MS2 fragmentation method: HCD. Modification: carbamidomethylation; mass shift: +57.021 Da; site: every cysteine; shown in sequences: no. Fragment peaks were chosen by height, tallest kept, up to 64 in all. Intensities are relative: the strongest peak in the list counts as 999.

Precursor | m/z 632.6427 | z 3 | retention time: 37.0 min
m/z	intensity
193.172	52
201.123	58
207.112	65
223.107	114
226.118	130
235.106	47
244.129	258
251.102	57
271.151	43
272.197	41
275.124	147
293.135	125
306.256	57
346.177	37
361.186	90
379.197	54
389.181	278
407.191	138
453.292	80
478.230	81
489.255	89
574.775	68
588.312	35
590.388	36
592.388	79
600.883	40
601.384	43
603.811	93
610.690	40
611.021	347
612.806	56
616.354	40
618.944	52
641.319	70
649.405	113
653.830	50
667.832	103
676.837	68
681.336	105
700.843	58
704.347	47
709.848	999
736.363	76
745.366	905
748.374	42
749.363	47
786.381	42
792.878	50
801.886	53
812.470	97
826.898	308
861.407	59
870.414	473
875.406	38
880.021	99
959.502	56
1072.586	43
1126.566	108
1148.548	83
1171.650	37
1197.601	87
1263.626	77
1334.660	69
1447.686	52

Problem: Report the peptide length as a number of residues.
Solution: 18 residues in total.

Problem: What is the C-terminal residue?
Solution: H, that is, histidine.

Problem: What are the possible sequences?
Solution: [Carbamyl]-LSYAGGRPPSYAGSPVHH 0.99

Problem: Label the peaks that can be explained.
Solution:
- 293.135: y2
- 489.255: y4
- 704.347: y7
- 1148.548: y11
- 574.775: y11^2+
- 681.336: y13^2+
- 709.848: y14^2+
- 745.366: y15^2+
- 826.898: y16^2+
- 870.414: y17^2+
- 244.129: b2
- 407.191: b3
- 478.230: b4
- 748.374: b7
- 275.124: y2-H2O
- 700.843: y14-H2O^2+
- 736.363: y15-H2O^2+
- 861.407: y17-H2O^2+
- 226.118: b2-H2O
- 389.181: b3-H2O
- 379.197: a3
- 207.112: int YA-CO
- 223.107: int SY-CO
- 235.106: int YA
- 251.102: int SY
- 271.151: int GGR

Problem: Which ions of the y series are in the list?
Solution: y2, y4, y7, y11, y13, y14, y15, y16 and y17.

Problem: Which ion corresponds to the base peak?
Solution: The ion y14^2+ accounts for m/z 709.848: the last 14 residues (GGRPPSYAGSPVHH), charge 2+.

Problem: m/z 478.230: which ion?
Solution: m/z 478.230: b4, the first 4 residues (LSYA), charge 1+.

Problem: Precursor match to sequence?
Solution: Calculation gives m/z 632.6431, hence an error of -0.6 ppm.